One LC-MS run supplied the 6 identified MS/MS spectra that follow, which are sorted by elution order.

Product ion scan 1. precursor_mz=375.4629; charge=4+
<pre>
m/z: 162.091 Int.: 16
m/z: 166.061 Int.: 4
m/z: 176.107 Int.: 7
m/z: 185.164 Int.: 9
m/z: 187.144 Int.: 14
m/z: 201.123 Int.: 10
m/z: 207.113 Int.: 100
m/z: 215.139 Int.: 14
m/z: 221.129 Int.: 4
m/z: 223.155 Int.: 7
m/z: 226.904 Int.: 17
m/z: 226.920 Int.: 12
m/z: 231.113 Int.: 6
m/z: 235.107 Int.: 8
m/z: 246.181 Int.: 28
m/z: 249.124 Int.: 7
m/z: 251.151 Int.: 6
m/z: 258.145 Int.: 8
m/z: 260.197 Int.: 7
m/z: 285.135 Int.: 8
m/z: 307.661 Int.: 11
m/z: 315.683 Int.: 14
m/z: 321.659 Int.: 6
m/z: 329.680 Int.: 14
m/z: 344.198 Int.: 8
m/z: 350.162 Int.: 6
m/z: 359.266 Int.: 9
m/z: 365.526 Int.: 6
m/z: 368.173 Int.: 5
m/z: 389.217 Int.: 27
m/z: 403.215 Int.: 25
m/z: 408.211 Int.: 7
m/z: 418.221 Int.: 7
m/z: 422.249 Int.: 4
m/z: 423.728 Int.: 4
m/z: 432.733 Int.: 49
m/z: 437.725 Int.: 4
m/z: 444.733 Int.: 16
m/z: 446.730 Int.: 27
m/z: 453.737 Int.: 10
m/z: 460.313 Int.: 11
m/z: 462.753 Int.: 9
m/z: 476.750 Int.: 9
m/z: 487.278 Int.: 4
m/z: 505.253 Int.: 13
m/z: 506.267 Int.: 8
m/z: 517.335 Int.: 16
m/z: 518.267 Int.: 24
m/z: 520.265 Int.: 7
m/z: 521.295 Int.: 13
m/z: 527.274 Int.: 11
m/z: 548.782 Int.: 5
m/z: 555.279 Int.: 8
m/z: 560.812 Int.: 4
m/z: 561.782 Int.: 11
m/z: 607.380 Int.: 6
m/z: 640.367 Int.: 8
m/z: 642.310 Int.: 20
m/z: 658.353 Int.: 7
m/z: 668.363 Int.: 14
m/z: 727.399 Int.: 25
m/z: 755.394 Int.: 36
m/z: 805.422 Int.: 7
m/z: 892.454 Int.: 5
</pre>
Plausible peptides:
1. SFNRHLHFTLVK	confident
Modified residues: none; Explained intensity: 42%
Fragment ions:
ion	m/z
y2+	246.181
y3+	359.266
y4+	460.313
y5+	607.380
y10+++	422.249
b2+	235.107
b4+	505.253
b5+	642.310
b5++	321.659
b6+	755.394
b7+	892.454
b7++	446.730
b8++	520.265
b7-H2O++	437.725
b9-H2O++	561.782
a2+	207.113
a6+	727.399
int(NRH)	408.211
int(FNR)	418.221
int(NRHL)	521.295
int(FNRH)	555.279

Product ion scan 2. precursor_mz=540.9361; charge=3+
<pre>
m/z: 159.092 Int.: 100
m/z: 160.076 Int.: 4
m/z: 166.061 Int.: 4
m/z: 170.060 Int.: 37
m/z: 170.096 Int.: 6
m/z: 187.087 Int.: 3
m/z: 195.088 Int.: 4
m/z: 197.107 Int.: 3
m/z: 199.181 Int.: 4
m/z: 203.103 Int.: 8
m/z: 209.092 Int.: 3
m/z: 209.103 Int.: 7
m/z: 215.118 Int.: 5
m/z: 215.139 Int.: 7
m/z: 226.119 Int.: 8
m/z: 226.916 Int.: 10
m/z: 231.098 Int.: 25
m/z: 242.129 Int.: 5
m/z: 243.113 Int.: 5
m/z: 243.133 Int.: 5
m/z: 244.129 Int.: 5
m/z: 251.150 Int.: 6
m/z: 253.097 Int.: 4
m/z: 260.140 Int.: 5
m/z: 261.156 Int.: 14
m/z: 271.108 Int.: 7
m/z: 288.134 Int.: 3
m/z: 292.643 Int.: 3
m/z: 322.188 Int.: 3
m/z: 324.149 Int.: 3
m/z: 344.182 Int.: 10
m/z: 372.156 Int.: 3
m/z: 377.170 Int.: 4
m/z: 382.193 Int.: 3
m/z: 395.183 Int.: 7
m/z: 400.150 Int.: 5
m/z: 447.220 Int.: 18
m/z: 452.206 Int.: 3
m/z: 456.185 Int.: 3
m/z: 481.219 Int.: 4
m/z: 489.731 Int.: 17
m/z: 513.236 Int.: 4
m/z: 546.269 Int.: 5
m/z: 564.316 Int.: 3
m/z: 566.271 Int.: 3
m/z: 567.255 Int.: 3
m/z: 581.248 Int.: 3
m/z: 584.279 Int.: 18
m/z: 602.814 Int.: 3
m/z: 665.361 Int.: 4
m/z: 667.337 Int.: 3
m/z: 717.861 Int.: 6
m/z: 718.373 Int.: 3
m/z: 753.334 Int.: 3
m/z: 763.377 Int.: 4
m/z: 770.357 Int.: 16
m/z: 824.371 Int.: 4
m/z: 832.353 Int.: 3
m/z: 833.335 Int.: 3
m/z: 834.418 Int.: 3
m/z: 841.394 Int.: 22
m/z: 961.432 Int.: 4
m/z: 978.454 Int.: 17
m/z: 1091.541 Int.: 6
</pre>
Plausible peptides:
1. WTEIIHAWHGENK	confident
Modified residues: none; Explained intensity: 71%
Fragment ions:
ion	m/z
y2+	261.156
y4+	447.220
y5+	584.279
y5++	292.643
y6+	770.357
y7+	841.394
y8+	978.454
y8++	489.731
y9+	1091.541
y9++	546.269
y10++	602.814
y11++	667.337
y12++	717.861
b2+	288.134
y2-NH3+	244.129
y3-NH3++	187.087
y5-H2O+	566.271
y5-NH3+	567.255
y6-NH3+	753.334
y6-NH3++	377.170
y7-NH3+	824.371
y8-NH3+	961.432
y8-NH3++	481.219
a2+	260.140
int(HG)	195.088
int(TE-CO)	203.103
int(HA)	209.103
int(EI-CO)	215.139
int(TE)	231.098
int(EI)	243.133
int(IH)	251.150
int(IHA)	322.188
int(TEI)	344.182
int(HAW)	395.183
int(AWHG)	452.206
imm. W	159.092

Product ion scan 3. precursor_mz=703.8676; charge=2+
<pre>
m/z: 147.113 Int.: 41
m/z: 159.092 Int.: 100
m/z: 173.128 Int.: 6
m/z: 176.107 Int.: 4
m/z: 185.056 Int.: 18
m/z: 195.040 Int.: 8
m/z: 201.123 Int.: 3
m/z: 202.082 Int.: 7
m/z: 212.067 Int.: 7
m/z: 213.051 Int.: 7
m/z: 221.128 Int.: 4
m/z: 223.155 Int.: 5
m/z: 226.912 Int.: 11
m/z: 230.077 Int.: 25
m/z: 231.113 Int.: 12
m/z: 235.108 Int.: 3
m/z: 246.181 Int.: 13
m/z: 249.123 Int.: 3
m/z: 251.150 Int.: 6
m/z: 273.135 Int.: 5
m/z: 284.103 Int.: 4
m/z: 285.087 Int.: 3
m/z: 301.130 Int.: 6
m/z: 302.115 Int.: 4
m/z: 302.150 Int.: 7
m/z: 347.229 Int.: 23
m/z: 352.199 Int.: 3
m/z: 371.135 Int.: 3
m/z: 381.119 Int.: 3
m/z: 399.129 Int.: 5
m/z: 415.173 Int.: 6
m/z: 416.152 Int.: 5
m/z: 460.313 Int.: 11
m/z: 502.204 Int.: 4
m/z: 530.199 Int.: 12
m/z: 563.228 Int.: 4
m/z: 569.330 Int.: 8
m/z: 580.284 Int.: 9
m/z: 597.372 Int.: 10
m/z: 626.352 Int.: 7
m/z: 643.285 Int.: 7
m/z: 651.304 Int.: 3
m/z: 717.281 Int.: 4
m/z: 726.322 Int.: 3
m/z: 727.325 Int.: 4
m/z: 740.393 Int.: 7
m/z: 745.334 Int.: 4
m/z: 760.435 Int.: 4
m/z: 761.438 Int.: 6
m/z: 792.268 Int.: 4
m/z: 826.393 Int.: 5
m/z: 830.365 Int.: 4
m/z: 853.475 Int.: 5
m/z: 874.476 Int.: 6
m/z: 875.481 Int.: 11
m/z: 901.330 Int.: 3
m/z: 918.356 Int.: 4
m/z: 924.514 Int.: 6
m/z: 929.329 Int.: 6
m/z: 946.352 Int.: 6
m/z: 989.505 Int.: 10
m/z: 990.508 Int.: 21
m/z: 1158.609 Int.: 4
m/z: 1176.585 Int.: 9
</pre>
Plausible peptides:
1. FTAYAINGPPVEK	confident
Modified residues: none; Explained intensity: 18%
Fragment ions:
ion	m/z
y1+	147.113
y5+	569.330
y6+	626.352
y7+	740.393
y8+	853.475
y9+	924.514
y11+	1158.609
b2+	249.123
b2-H2O+	231.113
b3-H2O+	302.150
a2+	221.128
Probable second peptide in the scan: DNWDNYHITVK, charge 2, m/z 702.83; its peaks: b2+ 230.077, y2+ 246.181, y3+ 347.229, y4+ 460.313, y5+ 597.372, y6+ 760.435, y7+ 874.476, y8+ 989.505

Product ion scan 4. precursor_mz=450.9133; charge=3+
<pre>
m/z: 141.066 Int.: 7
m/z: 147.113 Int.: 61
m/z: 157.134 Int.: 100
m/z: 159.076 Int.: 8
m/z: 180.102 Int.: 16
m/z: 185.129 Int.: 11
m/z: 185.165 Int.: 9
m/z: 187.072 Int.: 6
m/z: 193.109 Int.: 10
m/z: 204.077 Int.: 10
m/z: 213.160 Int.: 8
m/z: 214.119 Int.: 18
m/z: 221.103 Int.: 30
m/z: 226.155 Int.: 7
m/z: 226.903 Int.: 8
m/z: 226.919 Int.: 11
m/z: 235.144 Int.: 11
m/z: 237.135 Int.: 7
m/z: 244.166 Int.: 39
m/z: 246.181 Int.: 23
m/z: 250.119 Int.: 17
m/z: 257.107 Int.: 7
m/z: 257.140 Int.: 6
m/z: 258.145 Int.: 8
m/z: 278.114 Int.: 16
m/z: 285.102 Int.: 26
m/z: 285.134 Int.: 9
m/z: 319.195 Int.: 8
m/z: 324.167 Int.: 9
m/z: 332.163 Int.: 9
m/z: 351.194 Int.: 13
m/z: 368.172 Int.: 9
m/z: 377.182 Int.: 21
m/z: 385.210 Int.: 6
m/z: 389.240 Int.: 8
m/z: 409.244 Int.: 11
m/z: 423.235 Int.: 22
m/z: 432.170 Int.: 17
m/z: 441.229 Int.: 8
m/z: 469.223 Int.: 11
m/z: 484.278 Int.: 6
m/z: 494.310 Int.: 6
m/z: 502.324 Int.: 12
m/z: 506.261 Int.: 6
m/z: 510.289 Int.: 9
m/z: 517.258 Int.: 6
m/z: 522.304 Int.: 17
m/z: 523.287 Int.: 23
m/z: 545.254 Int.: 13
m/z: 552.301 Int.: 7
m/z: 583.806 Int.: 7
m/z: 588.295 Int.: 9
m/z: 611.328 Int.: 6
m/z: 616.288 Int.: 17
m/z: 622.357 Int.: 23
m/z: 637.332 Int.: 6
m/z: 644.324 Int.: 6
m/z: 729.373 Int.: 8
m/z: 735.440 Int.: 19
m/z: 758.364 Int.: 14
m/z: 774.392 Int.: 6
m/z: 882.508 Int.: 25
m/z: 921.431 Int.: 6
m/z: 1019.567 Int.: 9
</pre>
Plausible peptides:
1. TVMHFLVNYVK	confident
Modified residues: none; Explained intensity: 33%
Fragment ions:
ion	m/z
y1+	147.113
y2+	246.181
y3+	409.244
y4+	523.287
y5+	622.357
y6+	735.440
y7+	882.508
y8+	1019.567
y8++	510.289
b3+	332.163
b4+	469.223
b5+	616.288
b6+	729.373
y4-NH3+	506.261
a4+	441.229
a5+	588.295
int(VMH)	368.172
int(VNY)	377.182

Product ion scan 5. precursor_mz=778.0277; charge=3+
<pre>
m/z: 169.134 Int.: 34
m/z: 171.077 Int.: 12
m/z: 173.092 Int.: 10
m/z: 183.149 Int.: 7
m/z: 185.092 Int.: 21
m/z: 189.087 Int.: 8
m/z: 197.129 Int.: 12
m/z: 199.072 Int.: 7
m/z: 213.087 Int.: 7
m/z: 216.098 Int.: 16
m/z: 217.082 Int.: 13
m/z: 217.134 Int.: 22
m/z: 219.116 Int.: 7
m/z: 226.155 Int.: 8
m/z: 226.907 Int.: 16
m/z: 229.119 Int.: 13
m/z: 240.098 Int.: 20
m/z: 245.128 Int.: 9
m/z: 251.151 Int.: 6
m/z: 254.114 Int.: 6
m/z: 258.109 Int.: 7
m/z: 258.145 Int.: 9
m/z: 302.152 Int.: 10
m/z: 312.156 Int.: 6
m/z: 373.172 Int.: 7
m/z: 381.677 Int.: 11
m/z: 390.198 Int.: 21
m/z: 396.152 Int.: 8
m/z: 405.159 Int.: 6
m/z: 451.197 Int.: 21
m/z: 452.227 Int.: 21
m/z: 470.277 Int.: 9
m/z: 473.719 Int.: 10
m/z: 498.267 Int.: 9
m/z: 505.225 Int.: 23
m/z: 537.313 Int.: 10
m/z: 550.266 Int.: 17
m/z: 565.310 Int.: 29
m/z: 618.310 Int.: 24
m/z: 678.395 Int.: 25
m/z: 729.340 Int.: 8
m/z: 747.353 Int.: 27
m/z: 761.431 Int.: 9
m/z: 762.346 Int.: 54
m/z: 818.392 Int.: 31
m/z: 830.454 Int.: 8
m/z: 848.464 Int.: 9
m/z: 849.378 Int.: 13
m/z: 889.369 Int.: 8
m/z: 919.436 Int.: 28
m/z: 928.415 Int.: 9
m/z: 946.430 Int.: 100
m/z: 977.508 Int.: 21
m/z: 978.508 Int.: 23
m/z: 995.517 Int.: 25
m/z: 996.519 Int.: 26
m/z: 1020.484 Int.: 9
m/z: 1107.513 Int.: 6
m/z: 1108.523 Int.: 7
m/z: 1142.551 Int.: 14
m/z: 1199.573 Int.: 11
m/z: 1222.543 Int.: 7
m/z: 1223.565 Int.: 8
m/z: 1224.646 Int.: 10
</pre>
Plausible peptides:
1. EQSSPLSC(cam)PFGPVPSPDVSGC(cam)K	probable
Modified residues: carbamidomethylation on C8 and carbamidomethylation on C21; Explained intensity: 32%
Fragment ions:
ion	m/z
y4+	451.197
y5+	550.266
y7+	762.346
y7++	381.677
y8+	849.378
y9+	946.430
y9++	473.719
y11+	1142.551
y12+	1199.573
b2+	258.109
b7+	729.340
b8+	889.369
y9-H2O+	928.415
b2-H2O+	240.098
int(PFG)	302.152
int(PDV)	312.156
int(C(cam)PF)	405.159

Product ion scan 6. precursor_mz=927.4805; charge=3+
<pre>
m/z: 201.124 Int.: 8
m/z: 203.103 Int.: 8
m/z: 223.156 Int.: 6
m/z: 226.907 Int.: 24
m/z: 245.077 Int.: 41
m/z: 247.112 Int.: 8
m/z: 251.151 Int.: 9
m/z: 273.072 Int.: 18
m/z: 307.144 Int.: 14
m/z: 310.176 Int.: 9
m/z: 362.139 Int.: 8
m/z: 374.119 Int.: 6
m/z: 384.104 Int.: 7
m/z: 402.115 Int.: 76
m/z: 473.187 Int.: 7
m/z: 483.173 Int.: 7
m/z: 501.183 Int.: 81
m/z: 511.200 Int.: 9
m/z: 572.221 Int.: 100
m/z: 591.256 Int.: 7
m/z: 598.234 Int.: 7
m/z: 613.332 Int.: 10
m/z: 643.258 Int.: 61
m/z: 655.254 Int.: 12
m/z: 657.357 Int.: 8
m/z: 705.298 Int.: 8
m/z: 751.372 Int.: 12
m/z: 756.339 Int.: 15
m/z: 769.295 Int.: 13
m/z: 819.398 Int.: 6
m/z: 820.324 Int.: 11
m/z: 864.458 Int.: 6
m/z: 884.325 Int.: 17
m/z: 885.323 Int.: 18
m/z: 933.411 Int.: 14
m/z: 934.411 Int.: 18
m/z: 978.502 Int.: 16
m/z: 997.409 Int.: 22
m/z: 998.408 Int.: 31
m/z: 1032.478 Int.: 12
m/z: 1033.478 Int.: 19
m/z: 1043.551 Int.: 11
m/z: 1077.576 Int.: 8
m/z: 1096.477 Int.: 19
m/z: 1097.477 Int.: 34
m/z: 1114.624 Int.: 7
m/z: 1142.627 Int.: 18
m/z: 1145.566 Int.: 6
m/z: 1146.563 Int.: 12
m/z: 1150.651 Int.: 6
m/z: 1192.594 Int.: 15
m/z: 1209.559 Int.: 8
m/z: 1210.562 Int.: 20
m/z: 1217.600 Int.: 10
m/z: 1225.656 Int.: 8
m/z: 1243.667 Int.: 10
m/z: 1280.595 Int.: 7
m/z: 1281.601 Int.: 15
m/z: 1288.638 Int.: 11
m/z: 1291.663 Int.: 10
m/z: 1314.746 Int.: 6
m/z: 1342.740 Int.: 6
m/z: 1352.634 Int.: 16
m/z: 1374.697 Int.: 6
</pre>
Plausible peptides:
1. TTATDIRGNLVTVM(ox)VDVNINNNVYK	probable
Modified residues: oxidation on M14; Explained intensity: 16%
Fragment ions:
ion	m/z
y2+	310.176
y6+	751.372
y7+	864.458
y8+	978.502
y9+	1077.576
y10+	1192.594
y11+	1291.663
b2+	203.103
b10+	1043.551
b11+	1142.627
b12+	1243.667
b13+	1342.740
y12-CH4SO+	1374.697
b12-H2O+	1225.656
b12-H2O++	613.332
a11+	1114.624
a13+	1314.746

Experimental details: The peptides come from proteins digested with trypsin. Fragmentation was carried out by HCD, with Orbitrap Exploris 480 as the instrument.